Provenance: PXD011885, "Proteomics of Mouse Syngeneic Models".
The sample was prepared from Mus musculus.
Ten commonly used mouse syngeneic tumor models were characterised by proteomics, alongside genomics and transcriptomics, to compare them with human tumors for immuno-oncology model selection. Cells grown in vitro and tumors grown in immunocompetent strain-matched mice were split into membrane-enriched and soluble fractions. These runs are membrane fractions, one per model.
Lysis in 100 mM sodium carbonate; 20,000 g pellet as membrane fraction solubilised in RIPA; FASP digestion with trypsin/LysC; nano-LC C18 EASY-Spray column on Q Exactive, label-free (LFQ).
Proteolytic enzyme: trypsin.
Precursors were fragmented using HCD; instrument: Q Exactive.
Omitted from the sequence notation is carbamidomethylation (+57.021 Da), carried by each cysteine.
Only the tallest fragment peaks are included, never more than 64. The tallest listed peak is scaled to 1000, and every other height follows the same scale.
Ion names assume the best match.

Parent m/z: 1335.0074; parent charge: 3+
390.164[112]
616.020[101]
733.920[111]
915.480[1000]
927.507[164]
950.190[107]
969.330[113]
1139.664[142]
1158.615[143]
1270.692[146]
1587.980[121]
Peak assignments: internal EYP = 390.16 | y8 = 915.48 | b10 = 927.51 | b12 = 1139.66 | y11 = 1270.69
Suggested sequence: TGLSGLEIGVLVNNVGMSYEYPEYFLEIPDLDNTIK
Match confidence: weak